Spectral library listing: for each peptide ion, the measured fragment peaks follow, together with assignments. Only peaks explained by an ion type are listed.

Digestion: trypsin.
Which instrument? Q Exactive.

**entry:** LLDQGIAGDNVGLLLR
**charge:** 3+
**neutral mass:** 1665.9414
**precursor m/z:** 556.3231
ion 101.071: 2 [imm Q]
ion 129.066: 4 [int AG]
ion 143.118: 6 [int GI-CO]
ion 158.093: 4 [y1-NH3]
ion 171.113: 6 [int GI]
ion 173.056: 2 [int GD]
ion 175.119: 24 [y1]
ion 185.129: 1 [int IA]
ion 186.087: 2 [int QG]
ion 199.181: 17 [a2]
ion 201.124: 2 [int LD-CO]
ion 227.176: 10 [b2]
ion 229.118: 1 [int LD]
ion 230.077: 4 [int DN]
ion 244.093: 11 [int DQ]
ion 271.177: 9 [y2-NH3]
ion 284.197: 11 [int GLL]
ion 287.100: 4 [int GDN]
ion 288.204: 8 [y2]
ion 299.171: 4 [int QGI]
ion 301.115: 13 [int DQG]
ion 342.203: 4 [b3]
ion 357.179: 2 [int LDQ]
ion 358.137: 3 [int AGDN]
ion 384.261: 4 [y3-NH3]
ion 401.288: 16 [y3]
ion 414.199: 9 [int LDQG]
ion 470.259: 1 [b4]
ion 509.273: 2 [b5-H2O]
ion 510.260: 3 [b5-NH3]
ion 514.373: 10 [y4]
ion 527.284: 8 [b5]
ion 554.370: 2 [y5-NH3]
ion 571.395: 100 [y5]
ion 612.374: 2 [a6]
ion 640.364: 3 [b6]
ion 670.465: 8 [y6]
ion 784.502: 5 [y7]
ion 882.502: 1 [y8-NH3]
ion 939.523: 2 [y9-NH3]
ion 956.550: 4 [y9]
ion 997.498: 1 [b10]
ion 1027.586: 4 [y10]
Probability: 99%

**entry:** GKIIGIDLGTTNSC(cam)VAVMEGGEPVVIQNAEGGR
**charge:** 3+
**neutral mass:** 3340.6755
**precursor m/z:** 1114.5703
ion 104.053: 3 [imm M]
ion 133.044: 2 [imm C(cam)]
ion 143.118: 4 [int IG-CO]
ion 169.134: 17 [int PV-CO]
ion 171.114: 5 [int IG]
ion 175.119: 6 [y1]
ion 186.124: 10 [b2]
ion 187.072: 4 [int EG]
ion 197.129: 16 [int PV]
ion 229.119: 3 [int ID]
ion 261.092: 4 [int ME]
ion 281.198: 3 [b3-H2O]
ion 286.140: 4 [int GID]
ion 289.163: 15 [y3]
ion 296.197: 9 [int PVV]
ion 299.209: 3 [b3]
ion 399.224: 6 [int IGID]
ion 412.294: 5 [b4]
ion 418.204: 6 [y4]
ion 469.316: 3 [b5]
ion 489.241: 3 [y5]
ion 582.399: 6 [b6]
ion 603.279: 5 [y6]
ion 697.428: 5 [b7]
ion 731.341: 21 [y7]
ion 844.430: 27 [y8]
ion 943.493: 24 [y9]
ion 1139.619: 100 [y11]
ion 1382.685: 25 [y14]
ion 1511.739: 8 [y15]
ion 1642.770: 6 [y16]
Probability: 99%

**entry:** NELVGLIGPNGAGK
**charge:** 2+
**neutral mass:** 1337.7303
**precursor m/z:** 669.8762
ion 102.055: 29 [imm E]
ion 129.103: 46 [y1-H2O]
ion 130.087: 15 [y1-NH3]
ion 147.113: 22 [y1]
ion 186.125: 5 [y2-H2O]
ion 204.134: 17 [y2]
ion 216.099: 50 [a2]
ion 226.083: 23 [b2-H2O]
ion 244.094: 100 [b2]
ion 269.123: 8 [int GPN]
ion 270.182: 9 [int LVG]
ion 329.183: 5 [a3]
ion 332.194: 25 [y4]
ion 340.155: 7 [b3-NH3]
ion 357.178: 65 [b3]
ion 543.289: 29 [y6]
ion 600.311: 80 [y7]
ion 713.392: 20 [y8]
ion 883.495: 30 [y10]
ion 982.576: 11 [y11]
ion 1095.660: 7 [y12]
Probability: 99%

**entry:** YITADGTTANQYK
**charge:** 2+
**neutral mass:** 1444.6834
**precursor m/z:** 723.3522
ion 101.070: 4 [imm Q]
ion 129.103: 7 [y1-H2O]
ion 130.087: 2 [y1-NH3]
ion 136.076: 100 [imm Y]
ion 145.098: 13 [int TA-CO]
ion 147.113: 7 [y1]
ion 173.093: 8 [int TA]
ion 187.144: 1 [int IT-CO]
ion 197.129: 1 [int IT-H2O]
ion 215.139: 2 [int IT]
ion 243.109: 4 [int NQ]
ion 249.160: 73 [a2]
ion 270.108: 1 [int TAD-H2O]
ion 277.155: 18 [b2]
ion 288.119: 5 [int TAD]
ion 310.176: 7 [y2]
ion 314.148: 3 [int ANQ]
ion 360.191: 7 [b3-H2O]
ion 406.170: 1 [int NQY]
ion 415.196: 1 [int TANQ]
ion 420.225: 2 [y3-H2O]
ion 421.211: 4 [y3-NH3]
ion 438.232: 2 [y3]
ion 535.251: 3 [y4-NH3]
ion 552.277: 8 [y4]
ion 623.315: 7 [y5]
ion 825.409: 2 [y7]
ion 882.440: 11 [y8]
ion 1068.486: 2 [y10]
ion 1169.539: 16 [y11]
Probability: 99%

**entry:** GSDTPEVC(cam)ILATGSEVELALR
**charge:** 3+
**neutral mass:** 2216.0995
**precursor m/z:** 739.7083
ion 102.055: 13 [imm E]
ion 127.050: 20 [b2-H2O]
ion 131.081: 4 [int TG-CO]
ion 133.043: 19 [imm C(cam)]
ion 145.061: 26 [b2]
ion 157.133: 8 [int LA-CO]
ion 158.092: 8 [y1-NH3]
ion 159.077: 12 [int TG]
ion 173.092: 6 [int AT]
ion 175.119: 44 [y1]
ion 185.128: 9 [int LA]
ion 189.088: 17 [int DT-CO]
ion 199.071: 9 [int DT-H2O]
ion 199.108: 19 [int TP]
ion 201.124: 8 [int EV-CO]
ion 217.082: 38 [int DT]
ion 227.103: 55 [int PE]
ion 229.117: 9 [int EV]
ion 242.077: 28 [b3-H2O]
ion 246.127: 30 [int C(cam)I-CO]
ion 260.085: 4 [b3]
ion 271.176: 10 [y2-NH3]
ion 274.124: 23 [int C(cam)I]
ion 288.203: 20 [y2]
ion 326.171: 46 [int PEV]
ion 342.209: 7 [y3-NH3]
ion 343.124: 8 [b4-H2O]
ion 343.197: 4 [int LATG]
ion 359.240: 31 [y3]
ion 361.135: 30 [b4]
ion 373.189: 7 [int VC(cam)I]
ion 387.205: 10 [int C(cam)IL]
ion 389.147: 4 [int EVC(cam)]
ion 472.324: 53 [y4]
ion 486.203: 34 [int PEVC(cam)]
ion 583.355: 6 [y5-H2O]
ion 599.283: 19 [int PEVC(cam)I]
ion 601.366: 66 [y5]
ion 668.285: 5 [b7-H2O]
ion 686.305: 5 [b7]
ion 700.435: 69 [y6]
ion 712.371: 4 [int PEVC(cam)IL]
ion 829.476: 22 [y7]
ion 916.511: 26 [y8]
ion 941.394: 4 [b9-H2O]
ion 955.520: 4 [y9-H2O]
ion 959.406: 10 [b9]
ion 973.534: 100 [y9]
ion 1056.566: 6 [y10-H2O]
ion 1074.588: 66 [y10]
ion 1127.599: 26 [y11-H2O]
ion 1145.620: 68 [y11]
ion 1240.674: 13 [y12-H2O]
ion 1258.716: 20 [y12]
Probability: 99%